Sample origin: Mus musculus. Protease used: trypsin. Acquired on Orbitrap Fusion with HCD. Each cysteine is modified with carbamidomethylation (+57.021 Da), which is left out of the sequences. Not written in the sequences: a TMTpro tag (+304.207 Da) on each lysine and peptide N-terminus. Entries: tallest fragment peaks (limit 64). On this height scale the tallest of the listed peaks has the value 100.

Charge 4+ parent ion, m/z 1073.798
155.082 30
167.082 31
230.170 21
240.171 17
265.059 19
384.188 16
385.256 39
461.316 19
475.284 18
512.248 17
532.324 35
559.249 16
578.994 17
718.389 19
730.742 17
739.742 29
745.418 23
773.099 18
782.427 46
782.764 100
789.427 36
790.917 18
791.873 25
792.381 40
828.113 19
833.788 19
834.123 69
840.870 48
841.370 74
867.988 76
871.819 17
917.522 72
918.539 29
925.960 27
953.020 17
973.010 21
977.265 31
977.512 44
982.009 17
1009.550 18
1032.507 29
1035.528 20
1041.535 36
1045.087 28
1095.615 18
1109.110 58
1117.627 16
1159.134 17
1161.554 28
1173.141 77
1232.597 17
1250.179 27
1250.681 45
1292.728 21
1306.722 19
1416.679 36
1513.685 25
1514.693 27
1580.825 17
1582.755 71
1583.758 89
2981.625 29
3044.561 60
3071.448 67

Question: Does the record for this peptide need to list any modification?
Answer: Yes: phosphorylation on S22.

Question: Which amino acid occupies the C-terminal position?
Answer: R, arginine.

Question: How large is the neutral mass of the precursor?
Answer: By the relation M = (m/z − 1.00728) × 4, M is 4291.163 Da.

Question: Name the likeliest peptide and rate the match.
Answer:
1) RPETKPGSTGDVPSAQQPGIPS(+79.97)PSAENEAGEFPLR, probable

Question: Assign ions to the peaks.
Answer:
  155.08 int PG
  265.06 int PS(+79.97)
  384.19 int PSAQ
  385.26 y3
  461.32 b1
  512.25 int PSAQQ
  532.32 y4
  578.99 b11(3+)
  718.39 y6
  739.74 b16(3+)
  782.43 b17(3+)
  782.76 b17(3+) 13C
  789.43 y7
  791.87 y15-H3PO4(2+)
  792.38 y15-H3PO4(2+) 13C
  833.79 b19(3+)
  840.87 y15(2+)
  841.37 y15(2+) 13C
  867.99 b11(2+)
  917.52 b12(2+)
  1032.51 y9
  1045.09 b15(2+)
  1109.11 b16(2+)
  1161.55 y10
  1173.14 b17(2+)
  1232.60 y11
  1250.18 b19(2+)
  1250.68 b19(2+) 13C
  1306.72 b20(2+)
  1416.68 y13
  1582.76 y15-H3PO4
  1583.76 y15-H3PO4 13C

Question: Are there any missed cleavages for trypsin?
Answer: None present.

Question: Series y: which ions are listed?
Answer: y3, y4, y6, y7, y9, y10, y11, y13 and y15.